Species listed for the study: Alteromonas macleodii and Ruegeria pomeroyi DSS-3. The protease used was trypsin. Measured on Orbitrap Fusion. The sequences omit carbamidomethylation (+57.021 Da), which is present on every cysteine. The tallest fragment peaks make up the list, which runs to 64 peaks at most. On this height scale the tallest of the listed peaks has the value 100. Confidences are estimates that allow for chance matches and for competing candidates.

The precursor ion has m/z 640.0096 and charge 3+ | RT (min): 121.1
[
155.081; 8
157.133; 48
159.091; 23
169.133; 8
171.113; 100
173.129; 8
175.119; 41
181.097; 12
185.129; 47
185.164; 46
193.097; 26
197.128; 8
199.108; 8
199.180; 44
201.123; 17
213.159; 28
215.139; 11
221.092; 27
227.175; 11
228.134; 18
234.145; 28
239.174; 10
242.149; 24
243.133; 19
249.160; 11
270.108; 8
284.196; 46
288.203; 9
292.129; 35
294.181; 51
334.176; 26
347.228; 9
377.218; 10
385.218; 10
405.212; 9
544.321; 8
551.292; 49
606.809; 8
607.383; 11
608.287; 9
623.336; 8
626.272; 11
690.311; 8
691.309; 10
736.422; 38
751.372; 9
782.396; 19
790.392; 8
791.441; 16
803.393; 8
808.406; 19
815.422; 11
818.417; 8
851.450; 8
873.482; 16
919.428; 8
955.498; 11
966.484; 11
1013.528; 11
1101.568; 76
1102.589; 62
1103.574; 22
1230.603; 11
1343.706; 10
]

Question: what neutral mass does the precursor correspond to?
Take the m/z, subtract 1.00728, multiply what remains by 3, and you get 1917.007 Da.

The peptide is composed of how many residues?
It contains 17 residues.

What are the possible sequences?
AVLAGYLEPMHLETVFK (prob. 0.99)

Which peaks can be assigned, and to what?
b2	171.113
y3++	197.128
int LAG	242.149
b3	284.196
int AGY	292.129
y2	294.181
int GYL	334.176
int LAGY	405.212
y9++	551.292
y10-H2O++	606.809
int PMHLE	608.287
y5	623.336
y6	736.422
y13++	782.396
y7	873.482
y9	1101.568
y10	1230.603
y11	1343.706